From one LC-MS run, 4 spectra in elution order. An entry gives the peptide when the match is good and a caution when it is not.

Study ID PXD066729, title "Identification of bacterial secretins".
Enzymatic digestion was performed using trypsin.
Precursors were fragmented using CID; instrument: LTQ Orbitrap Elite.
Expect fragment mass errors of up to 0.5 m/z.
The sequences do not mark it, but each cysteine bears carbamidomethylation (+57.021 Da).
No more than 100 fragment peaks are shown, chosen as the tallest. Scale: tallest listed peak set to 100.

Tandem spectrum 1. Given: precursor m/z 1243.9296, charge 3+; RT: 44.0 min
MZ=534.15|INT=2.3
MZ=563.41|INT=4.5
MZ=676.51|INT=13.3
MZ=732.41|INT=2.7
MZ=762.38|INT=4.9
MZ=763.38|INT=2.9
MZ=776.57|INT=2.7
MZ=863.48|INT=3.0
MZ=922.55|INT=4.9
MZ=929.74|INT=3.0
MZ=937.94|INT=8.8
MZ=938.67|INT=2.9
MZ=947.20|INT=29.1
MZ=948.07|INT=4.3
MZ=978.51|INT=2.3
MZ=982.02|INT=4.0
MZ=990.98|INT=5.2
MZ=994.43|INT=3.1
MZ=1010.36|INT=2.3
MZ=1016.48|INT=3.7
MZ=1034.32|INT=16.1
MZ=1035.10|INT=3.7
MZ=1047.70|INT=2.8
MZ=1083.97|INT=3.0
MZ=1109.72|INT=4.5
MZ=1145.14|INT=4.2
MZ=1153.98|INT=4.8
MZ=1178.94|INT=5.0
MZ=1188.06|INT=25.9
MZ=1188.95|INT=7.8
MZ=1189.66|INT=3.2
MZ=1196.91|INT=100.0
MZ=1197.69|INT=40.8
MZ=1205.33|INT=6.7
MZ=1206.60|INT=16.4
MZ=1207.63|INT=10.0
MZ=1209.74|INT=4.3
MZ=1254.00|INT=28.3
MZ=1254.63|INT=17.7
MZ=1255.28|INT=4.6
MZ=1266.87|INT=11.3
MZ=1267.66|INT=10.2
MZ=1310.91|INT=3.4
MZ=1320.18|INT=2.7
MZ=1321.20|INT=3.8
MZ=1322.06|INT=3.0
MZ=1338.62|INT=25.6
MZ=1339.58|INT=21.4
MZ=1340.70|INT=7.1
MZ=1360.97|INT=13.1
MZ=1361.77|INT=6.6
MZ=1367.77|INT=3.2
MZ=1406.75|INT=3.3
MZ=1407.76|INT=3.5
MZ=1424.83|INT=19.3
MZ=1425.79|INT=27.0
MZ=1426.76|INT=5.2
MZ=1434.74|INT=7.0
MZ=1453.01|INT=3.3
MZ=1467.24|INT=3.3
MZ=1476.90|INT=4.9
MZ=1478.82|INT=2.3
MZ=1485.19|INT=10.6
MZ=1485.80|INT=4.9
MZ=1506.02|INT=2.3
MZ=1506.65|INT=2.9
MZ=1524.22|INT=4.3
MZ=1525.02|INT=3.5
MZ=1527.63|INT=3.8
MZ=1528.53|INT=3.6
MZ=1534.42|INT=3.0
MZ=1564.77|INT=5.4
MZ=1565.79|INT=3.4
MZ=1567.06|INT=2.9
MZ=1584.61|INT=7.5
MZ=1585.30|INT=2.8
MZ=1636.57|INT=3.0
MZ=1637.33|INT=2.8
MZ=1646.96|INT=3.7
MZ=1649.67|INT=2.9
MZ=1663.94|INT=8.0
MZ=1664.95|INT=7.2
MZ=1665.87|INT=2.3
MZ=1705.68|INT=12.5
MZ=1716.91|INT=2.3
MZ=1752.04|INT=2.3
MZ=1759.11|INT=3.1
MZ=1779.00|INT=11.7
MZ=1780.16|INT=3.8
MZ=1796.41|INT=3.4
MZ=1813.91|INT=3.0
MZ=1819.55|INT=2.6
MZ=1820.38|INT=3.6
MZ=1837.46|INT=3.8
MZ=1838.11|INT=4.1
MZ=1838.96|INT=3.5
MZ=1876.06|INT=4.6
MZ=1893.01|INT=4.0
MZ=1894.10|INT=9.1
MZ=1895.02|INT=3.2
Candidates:
1. IDDN(+0.98)GFVTM(+15.99)TINPEVSSPGSQVGTGGDDFVLQIFR (likely, 70%)
2. IDDNGFVTM(+15.99)TIN(+0.98)PEVSSPGSQVGTGGDDFVLQIFR (unlikely, 15%)
3. none of these (unlikely, 15%)
The fragments leave the site open.
Source protein: Bifunctional pilus assembly protein PilQ/type II secretion pathway protein D (pilQ, A0A5M3T0T7); Position in protein: 659-693
Peaks accounted for, taking the likeliest candidate: [(563.41, "y4"), (676.51, "y5"), (922.55, "y7"), (1209.74, "y10"), (1266.87, "y11"), (1367.77, "y12"), (1424.83, "y13"), (1893.01, "y18"), (947.20, "y18++"), (1034.32, "y20++"), (1196.91, "y23++"), (1254.00, "y24++"), (1360.97, "y26++"), (1485.19, "y28++"), (1534.42, "y29++"), (1636.57, "y31++"), (762.38, "b7"), (863.48, "b8"), (1010.36, "b9"), (1338.62, "b12"), (1564.77, "b14"), (1663.94, "b15"), (1206.60, "b11-H2O"), (1188.06, "y23-H2O++ or y23-NH3++"), (763.38, "b7 M+1"), (1339.58, "b12 M+1"), (1565.79, "b14 M+1"), (1664.95, "b15 M+1")]

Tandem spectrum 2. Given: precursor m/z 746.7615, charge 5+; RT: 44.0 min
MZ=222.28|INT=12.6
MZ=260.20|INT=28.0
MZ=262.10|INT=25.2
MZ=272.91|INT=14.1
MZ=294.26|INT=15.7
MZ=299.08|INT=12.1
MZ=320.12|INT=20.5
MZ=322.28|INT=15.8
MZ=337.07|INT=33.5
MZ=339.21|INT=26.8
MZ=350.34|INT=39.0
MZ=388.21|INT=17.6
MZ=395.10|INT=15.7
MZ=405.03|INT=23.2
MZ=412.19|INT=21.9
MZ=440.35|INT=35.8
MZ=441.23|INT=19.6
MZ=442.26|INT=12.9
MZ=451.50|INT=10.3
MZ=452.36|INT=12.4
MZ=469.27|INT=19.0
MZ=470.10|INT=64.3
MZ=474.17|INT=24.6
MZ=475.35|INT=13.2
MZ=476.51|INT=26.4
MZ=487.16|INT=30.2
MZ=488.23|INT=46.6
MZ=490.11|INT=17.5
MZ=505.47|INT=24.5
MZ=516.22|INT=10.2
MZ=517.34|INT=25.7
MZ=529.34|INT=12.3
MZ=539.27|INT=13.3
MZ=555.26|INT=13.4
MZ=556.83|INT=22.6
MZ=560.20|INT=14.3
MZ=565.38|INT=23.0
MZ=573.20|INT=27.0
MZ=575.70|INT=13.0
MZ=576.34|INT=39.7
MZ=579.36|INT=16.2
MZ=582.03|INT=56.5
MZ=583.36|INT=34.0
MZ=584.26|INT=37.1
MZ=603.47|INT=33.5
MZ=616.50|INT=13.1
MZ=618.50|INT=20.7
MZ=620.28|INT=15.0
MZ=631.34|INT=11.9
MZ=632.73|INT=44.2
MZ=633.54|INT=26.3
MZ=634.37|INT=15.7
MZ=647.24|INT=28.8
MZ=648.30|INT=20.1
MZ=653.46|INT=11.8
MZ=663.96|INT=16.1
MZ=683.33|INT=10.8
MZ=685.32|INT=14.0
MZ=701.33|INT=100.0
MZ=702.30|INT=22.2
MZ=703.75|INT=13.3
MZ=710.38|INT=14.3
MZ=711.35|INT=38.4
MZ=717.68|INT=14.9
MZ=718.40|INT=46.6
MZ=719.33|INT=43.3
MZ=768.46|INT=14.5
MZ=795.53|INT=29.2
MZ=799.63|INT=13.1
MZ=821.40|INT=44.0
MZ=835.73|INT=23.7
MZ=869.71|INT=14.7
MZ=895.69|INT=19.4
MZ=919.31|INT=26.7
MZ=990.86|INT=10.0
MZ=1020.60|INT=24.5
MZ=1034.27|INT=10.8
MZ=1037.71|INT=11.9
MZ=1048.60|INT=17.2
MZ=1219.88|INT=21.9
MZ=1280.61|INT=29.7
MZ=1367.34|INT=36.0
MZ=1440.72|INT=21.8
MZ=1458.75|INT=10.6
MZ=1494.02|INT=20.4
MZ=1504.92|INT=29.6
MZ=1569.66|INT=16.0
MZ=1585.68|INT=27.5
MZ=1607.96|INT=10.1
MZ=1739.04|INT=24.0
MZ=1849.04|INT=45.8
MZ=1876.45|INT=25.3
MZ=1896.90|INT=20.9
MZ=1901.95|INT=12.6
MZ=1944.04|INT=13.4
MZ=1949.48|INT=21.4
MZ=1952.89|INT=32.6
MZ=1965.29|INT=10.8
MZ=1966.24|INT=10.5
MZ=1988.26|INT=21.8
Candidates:
1. IDDN(+0.98)GFVTM(+15.99)TINPEVSSPGSQVGTGGDDFVLQIFR (unlikely, 35%)
2. none of these (likely, 65%)
Peaks accounted for: [(322.28, "y2"), (388.21, "y6++"), (1037.71, "y8"), (1739.04, "y16"), (990.86, "y19++"), (1034.27, "y20++"), (1607.96, "y30++"), (516.22, "b5"), (718.40, "b13++"), (919.31, "b17++"), (1020.60, "y8-NH3"), (1280.61, "b26-H2O++"), (488.23, "a5")]

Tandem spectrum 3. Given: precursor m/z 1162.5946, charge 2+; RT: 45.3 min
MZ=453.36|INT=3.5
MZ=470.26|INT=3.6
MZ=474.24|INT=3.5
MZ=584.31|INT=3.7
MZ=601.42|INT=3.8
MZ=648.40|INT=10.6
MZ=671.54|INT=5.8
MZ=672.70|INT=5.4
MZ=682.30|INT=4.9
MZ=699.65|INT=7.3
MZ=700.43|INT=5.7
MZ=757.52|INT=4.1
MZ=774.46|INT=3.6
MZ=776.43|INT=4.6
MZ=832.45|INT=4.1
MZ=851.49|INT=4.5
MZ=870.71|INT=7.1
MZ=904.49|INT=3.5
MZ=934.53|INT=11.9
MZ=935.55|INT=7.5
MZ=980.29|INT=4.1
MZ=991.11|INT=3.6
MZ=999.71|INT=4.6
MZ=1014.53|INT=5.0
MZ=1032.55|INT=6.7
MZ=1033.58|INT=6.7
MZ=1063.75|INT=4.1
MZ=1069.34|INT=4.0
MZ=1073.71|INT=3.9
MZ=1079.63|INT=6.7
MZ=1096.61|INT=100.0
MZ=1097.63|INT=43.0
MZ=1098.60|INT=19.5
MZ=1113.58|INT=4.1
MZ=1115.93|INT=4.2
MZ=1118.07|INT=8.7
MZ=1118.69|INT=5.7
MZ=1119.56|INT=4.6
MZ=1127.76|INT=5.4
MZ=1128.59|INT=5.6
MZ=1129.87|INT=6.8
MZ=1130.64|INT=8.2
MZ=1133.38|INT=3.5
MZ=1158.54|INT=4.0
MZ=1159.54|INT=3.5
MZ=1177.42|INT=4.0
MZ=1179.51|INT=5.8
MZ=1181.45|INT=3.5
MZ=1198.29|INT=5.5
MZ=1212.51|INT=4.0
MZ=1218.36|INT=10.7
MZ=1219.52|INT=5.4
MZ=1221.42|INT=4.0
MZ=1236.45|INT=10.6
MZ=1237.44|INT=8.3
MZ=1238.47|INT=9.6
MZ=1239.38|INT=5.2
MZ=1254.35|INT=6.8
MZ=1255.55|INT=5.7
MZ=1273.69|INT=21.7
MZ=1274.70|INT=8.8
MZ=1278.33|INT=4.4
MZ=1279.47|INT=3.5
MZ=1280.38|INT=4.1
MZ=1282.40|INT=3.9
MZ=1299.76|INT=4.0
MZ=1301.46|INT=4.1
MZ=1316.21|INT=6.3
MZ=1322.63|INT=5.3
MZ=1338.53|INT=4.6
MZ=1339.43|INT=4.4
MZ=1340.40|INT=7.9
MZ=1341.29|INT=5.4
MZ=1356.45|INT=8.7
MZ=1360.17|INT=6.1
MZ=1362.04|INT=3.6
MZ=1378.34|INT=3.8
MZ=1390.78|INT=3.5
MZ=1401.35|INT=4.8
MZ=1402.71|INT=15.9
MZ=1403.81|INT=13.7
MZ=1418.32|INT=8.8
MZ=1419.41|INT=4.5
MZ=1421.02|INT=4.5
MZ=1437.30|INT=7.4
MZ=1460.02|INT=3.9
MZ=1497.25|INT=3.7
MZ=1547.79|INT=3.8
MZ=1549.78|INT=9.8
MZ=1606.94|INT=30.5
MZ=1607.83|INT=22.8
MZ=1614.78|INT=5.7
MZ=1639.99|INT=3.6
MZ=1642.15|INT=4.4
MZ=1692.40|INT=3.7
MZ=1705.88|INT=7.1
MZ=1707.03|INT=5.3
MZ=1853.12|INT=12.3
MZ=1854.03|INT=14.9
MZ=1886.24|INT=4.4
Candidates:
1. VGNTVFVGFELPESAQNIVM(+15.99)R picked at isotope +1 (confident, 98%)
Modifications: oxidation on M20; Cleavages seen: 9 of 20; Source protein: Bifunctional pilus assembly protein PilQ/type II secretion pathway protein D (pilQ, A0A5M3T0T7); Position in protein: 318-338
Peaks accounted for: [(648.40, "y5"), (776.43, "y6"), (934.53, "y8"), (1273.69, "y11"), (1402.71, "y12"), (1549.78, "y13"), (1606.94, "y14"), (1705.88, "y15"), (1853.12, "y16"), (774.46, "b8"), (1547.79, "b15"), (453.36, "b5-H2O"), (601.42, "b6-NH3"), (757.52, "b8-NH3"), (904.49, "b9-NH3"), (1032.55, "b10-H2O"), (935.55, "y8 M+1"), (1274.70, "y11 M+1"), (1403.81, "y12 M+1"), (1607.83, "y14 M+1"), (1707.03, "y15 M+1"), (1854.03, "y16 M+1")]

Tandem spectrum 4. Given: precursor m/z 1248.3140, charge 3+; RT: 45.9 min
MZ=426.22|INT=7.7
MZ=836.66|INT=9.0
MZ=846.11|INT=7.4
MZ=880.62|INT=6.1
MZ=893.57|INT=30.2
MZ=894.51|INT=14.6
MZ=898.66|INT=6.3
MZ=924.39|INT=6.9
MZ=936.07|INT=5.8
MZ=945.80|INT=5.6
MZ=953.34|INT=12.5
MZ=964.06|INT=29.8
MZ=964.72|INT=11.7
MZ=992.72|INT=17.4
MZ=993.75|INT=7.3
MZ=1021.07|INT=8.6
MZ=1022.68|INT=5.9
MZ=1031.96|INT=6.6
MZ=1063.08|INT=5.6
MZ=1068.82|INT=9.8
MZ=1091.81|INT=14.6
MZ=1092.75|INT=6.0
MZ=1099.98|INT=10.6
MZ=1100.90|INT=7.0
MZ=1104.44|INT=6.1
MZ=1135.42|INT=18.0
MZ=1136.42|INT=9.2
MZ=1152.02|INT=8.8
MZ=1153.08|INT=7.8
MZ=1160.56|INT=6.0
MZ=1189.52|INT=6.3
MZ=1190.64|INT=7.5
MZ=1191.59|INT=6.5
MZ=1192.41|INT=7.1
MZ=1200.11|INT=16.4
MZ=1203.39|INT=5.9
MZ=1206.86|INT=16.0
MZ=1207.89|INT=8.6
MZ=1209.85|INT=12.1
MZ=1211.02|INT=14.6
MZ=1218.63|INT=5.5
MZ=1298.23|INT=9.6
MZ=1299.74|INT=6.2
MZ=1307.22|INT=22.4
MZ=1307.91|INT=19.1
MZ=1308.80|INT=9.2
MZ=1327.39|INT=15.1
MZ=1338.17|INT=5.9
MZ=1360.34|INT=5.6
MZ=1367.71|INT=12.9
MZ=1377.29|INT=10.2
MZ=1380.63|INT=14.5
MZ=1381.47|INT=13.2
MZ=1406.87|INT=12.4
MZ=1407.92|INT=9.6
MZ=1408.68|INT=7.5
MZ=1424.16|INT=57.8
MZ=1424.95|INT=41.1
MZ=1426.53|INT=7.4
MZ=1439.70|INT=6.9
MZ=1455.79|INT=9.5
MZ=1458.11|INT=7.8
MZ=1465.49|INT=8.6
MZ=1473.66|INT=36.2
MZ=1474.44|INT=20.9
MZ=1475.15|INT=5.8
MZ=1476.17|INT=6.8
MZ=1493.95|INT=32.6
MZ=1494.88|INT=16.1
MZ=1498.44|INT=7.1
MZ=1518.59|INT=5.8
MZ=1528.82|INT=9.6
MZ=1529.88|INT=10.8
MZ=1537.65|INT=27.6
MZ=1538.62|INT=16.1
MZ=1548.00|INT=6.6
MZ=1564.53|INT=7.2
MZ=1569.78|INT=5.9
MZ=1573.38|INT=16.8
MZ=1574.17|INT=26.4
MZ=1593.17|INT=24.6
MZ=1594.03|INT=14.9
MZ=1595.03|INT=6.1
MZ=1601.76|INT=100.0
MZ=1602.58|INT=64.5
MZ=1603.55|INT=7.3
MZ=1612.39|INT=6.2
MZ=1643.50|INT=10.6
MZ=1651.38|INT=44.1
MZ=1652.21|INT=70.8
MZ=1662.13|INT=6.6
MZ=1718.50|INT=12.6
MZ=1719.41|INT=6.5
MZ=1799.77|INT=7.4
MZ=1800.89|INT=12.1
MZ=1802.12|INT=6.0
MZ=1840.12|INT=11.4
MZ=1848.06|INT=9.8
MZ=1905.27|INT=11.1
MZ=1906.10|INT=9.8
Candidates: none found